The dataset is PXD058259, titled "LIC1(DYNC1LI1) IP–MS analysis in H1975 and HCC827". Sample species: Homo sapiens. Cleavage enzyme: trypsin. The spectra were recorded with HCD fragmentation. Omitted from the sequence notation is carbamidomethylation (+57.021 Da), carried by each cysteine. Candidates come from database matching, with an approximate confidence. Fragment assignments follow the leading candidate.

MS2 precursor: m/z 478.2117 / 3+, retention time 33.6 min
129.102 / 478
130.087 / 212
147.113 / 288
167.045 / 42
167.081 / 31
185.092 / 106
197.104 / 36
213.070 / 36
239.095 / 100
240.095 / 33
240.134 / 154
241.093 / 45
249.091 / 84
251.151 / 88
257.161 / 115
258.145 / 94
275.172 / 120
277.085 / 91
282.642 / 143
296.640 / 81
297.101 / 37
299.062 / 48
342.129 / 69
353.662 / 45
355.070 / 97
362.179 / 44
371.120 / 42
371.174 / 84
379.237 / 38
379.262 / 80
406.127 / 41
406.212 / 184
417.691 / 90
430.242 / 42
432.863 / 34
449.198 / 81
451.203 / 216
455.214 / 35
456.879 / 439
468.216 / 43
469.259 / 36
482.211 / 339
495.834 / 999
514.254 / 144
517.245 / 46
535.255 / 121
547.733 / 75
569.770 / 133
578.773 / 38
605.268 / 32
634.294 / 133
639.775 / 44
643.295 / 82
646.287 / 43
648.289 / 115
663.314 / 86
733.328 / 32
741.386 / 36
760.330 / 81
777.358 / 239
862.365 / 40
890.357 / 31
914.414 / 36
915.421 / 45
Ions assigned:
129.102: y1-H2O
130.087: y1-NH3
147.113: y1
249.091: a2
257.161: y2-H2O
258.145: y2-NH3
275.172: y2
277.085: b2
342.129: b3-CH4SO
406.127: b3
406.212: y3
449.198: y7-NH3(2+)
455.214: b4-CH4SO
456.879: precursor-CH4SO(3+)
514.254: y8(2+)
517.245: y4-H2O
535.255: y4
569.770: y9-H2O(2+)
578.773: y9(2+)
634.294: y10-H2O(2+)
643.295: y10(2+)
646.287: y5-NH3
663.314: y5
760.330: y6-NH3
777.358: y6
914.414: y7
Top candidate: M(+15.99)EELHNQEMQK - high, 99%
Modifications: oxidation on M1; Calculated monoisotopic mass: 1431.6123 Da; Bonds covered: 10 of 10; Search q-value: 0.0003; From protein: Splicing factor, proline- and glutamine-rich (SFPQ, P23246); Precursor neutral mass: 1431.613 Da; Order not shown by the fragments: none